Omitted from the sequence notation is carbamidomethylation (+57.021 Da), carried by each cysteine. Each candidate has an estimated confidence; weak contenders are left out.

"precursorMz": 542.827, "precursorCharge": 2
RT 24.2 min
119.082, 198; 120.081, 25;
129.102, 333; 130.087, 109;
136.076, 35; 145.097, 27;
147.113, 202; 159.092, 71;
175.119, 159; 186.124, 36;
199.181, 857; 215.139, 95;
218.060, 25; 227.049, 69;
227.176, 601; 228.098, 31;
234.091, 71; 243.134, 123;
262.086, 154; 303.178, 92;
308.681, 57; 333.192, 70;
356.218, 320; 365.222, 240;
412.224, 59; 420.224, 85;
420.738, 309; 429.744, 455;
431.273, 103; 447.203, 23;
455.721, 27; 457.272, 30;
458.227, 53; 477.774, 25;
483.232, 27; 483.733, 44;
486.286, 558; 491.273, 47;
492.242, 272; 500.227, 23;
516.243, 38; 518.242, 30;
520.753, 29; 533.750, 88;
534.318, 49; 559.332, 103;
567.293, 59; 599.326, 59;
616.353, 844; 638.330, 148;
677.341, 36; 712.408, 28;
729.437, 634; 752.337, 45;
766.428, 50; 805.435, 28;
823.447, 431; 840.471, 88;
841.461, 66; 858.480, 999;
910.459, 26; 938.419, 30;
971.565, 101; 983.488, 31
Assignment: LLELGQKQR, probability 99%
PTMs: none
Intensity explained: 68%
Neutral mass: 1083.639 Da
Assignments:
119.082, 198 [none]; 120.081, 25 [none];
129.102, 333 [none]; 130.087, 109 [none];
136.076, 35 [none]; 145.097, 27 [none];
147.113, 202 [none]; 159.092, 71 [none];
175.119, 159 [y1]; 186.124, 36 [none];
199.181, 857 [a2]; 215.139, 95 [internal-LE-CO];
218.060, 25 [none]; 227.049, 69 [none];
227.176, 601 [b2]; 228.098, 31 [none];
234.091, 71 [none]; 243.134, 123 [internal-LE];
262.086, 154 [none]; 303.178, 92 [y2];
308.681, 57 [y5²⁺]; 333.192, 70 [none];
356.218, 320 [b3]; 365.222, 240 [y6²⁺];
412.224, 59 [none]; 420.224, 85 [none];
420.738, 309 [y7-H2O²⁺]; 429.744, 455 [y7²⁺];
431.273, 103 [y3]; 447.203, 23 [none];
455.721, 27 [none]; 457.272, 30 [none];
458.227, 53 [none]; 477.774, 25 [y8-NH3²⁺];
483.232, 27 [none]; 483.733, 44 [none];
486.286, 558 [y8²⁺]; 491.273, 47 [none];
492.242, 272 [none]; 500.227, 23 [none];
516.243, 38 [none]; 518.242, 30 [none];
520.753, 29 [none]; 533.750, 88 [none];
534.318, 49 [precursor-NH3²⁺]; 559.332, 103 [y4];
567.293, 59 [none]; 599.326, 59 [y5-NH3];
616.353, 844 [y5]; 638.330, 148 [none];
677.341, 36 [none]; 712.408, 28 [y6-NH3];
729.437, 634 [y6]; 752.337, 45 [none];
766.428, 50 [none]; 805.435, 28 [none];
823.447, 431 [none]; 840.471, 88 [y7-H2O];
841.461, 66 [y7-NH3]; 858.480, 999 [y7];
910.459, 26 [none]; 938.419, 30 [none];
971.565, 101 [y8]; 983.488, 31 [none]
Probable second peptide in the scan: TCGKAFSWK (2+, m/z 542.77): y1 147.11, b2 262.09, y2 333.19, y3 420.22, b4 447.20, b5 518.24, y4 567.29, y5 638.33, b7 752.34, y6 766.43, y7 823.45, b8 938.42

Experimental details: Recorded for this sample: run type: standard. Fragmentation was carried out by HCD. Material: synthetic peptides.